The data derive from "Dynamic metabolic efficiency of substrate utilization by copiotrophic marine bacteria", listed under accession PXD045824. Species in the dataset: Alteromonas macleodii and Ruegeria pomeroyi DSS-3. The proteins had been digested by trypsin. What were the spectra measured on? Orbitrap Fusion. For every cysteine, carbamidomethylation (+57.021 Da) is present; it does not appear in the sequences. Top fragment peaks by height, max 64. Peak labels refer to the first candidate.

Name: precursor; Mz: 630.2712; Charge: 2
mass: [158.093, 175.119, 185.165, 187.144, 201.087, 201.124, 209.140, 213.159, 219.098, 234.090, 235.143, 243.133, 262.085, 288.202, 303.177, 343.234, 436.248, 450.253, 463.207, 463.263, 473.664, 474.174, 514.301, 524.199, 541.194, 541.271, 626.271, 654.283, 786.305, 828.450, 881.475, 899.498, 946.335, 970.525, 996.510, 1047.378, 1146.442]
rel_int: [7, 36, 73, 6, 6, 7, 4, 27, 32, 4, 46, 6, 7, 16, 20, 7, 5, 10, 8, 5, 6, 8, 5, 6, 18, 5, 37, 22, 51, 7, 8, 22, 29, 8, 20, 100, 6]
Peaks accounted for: y1 (175.12) | y3 (303.18) | y4 (463.21) | y5 (626.27) | y6 (786.31) | y7 (946.34) | y8 (1047.38) | y8^2 (524.20) | y9 (1146.44) | b2 (213.16) | y1-17 (158.09) | a2 (185.17) | int VT (201.12) | int TC-28 (234.09) | int TC (262.09)
Candidate sequences:
* LVTCCYCGAR (confidence 99%)
PTMs: only the fixed ones; Backbone bonds with an ion: 8 of 9; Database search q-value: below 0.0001; Organism: Ruegeria pomeroyi; Stretches of unproven order: G8-A9